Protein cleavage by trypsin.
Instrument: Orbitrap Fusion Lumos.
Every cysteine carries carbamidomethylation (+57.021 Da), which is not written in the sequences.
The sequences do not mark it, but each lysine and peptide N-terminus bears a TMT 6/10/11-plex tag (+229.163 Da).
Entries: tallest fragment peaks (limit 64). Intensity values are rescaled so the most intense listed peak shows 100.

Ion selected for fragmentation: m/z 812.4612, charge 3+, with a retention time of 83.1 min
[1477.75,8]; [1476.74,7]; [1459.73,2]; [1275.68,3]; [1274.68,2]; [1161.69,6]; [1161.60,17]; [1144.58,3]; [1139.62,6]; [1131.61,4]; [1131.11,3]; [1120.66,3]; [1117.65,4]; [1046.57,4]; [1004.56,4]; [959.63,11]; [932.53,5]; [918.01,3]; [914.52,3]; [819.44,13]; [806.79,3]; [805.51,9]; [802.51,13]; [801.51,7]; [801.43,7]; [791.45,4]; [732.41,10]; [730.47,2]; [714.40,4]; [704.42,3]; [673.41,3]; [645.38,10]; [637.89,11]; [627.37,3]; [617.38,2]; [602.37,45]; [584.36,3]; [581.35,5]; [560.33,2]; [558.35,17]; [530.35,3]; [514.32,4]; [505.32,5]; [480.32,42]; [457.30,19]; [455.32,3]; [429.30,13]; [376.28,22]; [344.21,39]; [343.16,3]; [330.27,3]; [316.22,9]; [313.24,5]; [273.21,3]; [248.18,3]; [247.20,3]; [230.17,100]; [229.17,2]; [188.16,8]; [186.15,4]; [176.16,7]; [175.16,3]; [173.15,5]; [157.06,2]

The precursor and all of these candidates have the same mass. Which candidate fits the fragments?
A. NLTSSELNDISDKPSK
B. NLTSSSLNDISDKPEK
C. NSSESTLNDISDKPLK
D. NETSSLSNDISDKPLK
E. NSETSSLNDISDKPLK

NLTSSSLNDISDKPEK, labeled B. Count of matched b and y ions: 7 for A, 19 for B, 3 for C, 3 for D and 3 for E.

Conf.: 99%
Marked peaks: 376.28 (y1), 505.32 (y2), 602.37 (y3), 959.63 (y4), 480.32 (y4²⁺), 1161.69 (y6), 581.35 (y6²⁺), 637.89 (y7²⁺), 344.21 (b1), 457.30 (b2), 558.35 (b3), 645.38 (b4), 732.41 (b5), 819.44 (b6), 932.53 (b7), 1046.57 (b8), 1161.60 (b9), 1274.68 (b10), 1476.74 (b12), 584.36 (y3-H2O), 627.37 (b4-H2O), 714.40 (b5-H2O), 801.43 (b6-H2O), 914.52 (b7-H2O), 1144.58 (b9-NH3), 1459.73 (b12-NH3), 316.22 (a1), 429.30 (a2), 530.35 (a3), 617.38 (a4), 704.42 (a5), 791.45 (a6), 806.79 (precursor-NH3³⁺), 343.16 (int(LND)), 455.32 (int(KP)), 560.33 (int(SDK)), 673.41 (int(ISDK)), 230.17 (whole tag), 1275.68 (b10 iso1), 1477.75 (b12 iso1)